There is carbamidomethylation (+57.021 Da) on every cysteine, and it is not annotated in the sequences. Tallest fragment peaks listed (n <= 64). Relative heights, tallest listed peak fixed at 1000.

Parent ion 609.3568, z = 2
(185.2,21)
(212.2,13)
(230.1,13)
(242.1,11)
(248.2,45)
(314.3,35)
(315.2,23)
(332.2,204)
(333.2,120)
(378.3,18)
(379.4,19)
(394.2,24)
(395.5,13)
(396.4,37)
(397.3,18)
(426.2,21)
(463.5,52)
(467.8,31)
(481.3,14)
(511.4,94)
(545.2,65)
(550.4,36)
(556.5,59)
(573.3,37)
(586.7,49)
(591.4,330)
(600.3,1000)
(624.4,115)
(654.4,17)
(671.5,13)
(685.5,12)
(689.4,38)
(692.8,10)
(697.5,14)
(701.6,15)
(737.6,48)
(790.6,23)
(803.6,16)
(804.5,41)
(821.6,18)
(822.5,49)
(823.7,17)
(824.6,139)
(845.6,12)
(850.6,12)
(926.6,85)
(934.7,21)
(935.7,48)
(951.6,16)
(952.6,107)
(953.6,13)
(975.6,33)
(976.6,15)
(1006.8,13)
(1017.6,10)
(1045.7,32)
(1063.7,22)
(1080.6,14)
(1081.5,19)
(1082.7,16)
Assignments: 396.4 is y(3) +QIK[+8.0142]; 511.4 is y(4) +D; 624.4 is y(5) +I; 737.6 is y(6) +I; 824.6 is y(7) +S; 952.6 is y(8) +Q; 545.2 is y(9)²⁺ +K[+8.0142]; 394.2 is b(3) +EK[+8.0142]Q; 822.5 is b(7); 1063.7 is b(9) +QI; 934.7 is y(8)-H2O; 935.7 is y(8)-NH3; 248.2 is b(2)-H2O; 689.4 is b(6)-H2O; 804.5 is b(7)-H2O; 1045.7 is b(9)-H2O; 600.3 is precursor-H2O²⁺; 823.7 is b(7) 13C; 953.6 is y(8) 13C
Interpretation: EK[+8.0142]QSIIDQIK[+8.0142] (prob. 99%)
Modifications: a heavy SILAC label on K2 and a heavy SILAC label on K10
Calculated monoisotopic mass: 1216.6998 Da
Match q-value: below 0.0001
Taxon: Staphylococcus aureus
Measured neutral mass: 1216.699 Da
Stretches of unproven order: Q8-I9

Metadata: Source species: Staphylococcus aureus subsp. aureus str. Newman. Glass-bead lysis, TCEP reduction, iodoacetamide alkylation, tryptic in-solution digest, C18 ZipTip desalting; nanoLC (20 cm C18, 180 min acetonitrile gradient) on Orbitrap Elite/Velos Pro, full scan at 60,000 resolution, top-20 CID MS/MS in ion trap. Sample conditions: strain: Newman; material: cells; medium: chemically defined medium without methionine; treatment: methionine addition after methionine deprivation; dose: 10 mM methionine. The protein sample was treated with trypsin for digestion. Fragment tolerance: 0.5 m/z.